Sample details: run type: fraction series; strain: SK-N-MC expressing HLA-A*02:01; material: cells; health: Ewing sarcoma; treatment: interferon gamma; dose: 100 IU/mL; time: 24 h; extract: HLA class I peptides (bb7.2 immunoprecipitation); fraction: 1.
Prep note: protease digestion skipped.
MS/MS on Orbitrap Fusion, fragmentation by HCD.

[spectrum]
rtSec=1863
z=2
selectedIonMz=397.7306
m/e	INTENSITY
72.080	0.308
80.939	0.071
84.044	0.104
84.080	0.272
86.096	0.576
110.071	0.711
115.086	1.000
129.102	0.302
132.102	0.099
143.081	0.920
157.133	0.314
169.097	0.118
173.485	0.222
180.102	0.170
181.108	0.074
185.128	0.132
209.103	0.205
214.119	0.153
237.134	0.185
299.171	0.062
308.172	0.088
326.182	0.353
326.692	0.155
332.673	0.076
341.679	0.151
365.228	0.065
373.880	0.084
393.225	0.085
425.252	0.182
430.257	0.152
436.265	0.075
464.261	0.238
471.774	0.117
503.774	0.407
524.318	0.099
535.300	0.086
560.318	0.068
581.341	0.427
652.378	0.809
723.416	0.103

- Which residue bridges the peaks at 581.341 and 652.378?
  A residue mass of 71.037, that of alanine (A), matches the observed gap of 71.037.

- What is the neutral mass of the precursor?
  Evaluating 2 × (m/z − 1.00728) gives 793.447 Da.

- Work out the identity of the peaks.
  326.182 y3; 425.252 y4; 524.318 y5; 581.341 y6; 652.378 y7; 326.692 y7²⁺; 723.416 y8; 143.081 b2; 214.119 b3; 308.172 y3-H2O; 115.086 a2; 181.108 internal HA-CO; 209.103 internal HA; 237.134 internal VH; 299.171 internal AAGV; 393.225 internal GVVH; 72.080 V immonium; 110.071 H immonium

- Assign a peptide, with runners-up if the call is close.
  1. AAAGVVHAV, probability 99%

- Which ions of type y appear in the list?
  y3, y4, y5, y6, y7 and y8.